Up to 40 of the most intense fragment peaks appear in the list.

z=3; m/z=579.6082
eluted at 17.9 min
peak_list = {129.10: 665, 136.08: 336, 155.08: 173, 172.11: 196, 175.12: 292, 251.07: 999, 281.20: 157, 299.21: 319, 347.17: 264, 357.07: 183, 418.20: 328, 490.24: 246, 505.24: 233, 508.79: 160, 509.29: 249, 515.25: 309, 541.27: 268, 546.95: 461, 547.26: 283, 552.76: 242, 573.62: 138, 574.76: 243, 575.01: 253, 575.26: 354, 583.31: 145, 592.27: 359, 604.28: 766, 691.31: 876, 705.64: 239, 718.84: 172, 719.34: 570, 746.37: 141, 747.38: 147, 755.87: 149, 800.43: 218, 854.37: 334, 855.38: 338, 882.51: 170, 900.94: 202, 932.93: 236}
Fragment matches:
| m/z | ion |
|---|---|
| 175.12 | y1+ +R |
| 505.24 | y4+ +ENS |
| 592.27 | y5+ +S |
| 515.25 | b5+ |
Sequence: SKSPDAGSKAESSENSR - 0.90
Molecular formula: C67H113N23O31
Theoretical neutral mass: 1735.7973 Da
Precursor error: +3.2 ppm
Source protein: Sal-like protein 4 (SALL4, Q9UJQ4)
Protein's organism: Homo sapiens
Precursor neutral mass: 1735.803 Da
Order not shown by the fragments: S1-D5, A6-S12, E14-S16

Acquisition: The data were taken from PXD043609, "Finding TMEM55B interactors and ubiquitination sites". The sample material stems from Homo sapiens. Recorded for this sample: strain: U2OS; material: cells; genotype: overexpression of TMEM55B-GFP; extract: GFP immunoprecipitation, gel bands. Enzymatic digestion was performed using trypsin. Spectra were acquired by HCD fragmentation; the instrument was Orbitrap Fusion Lumos.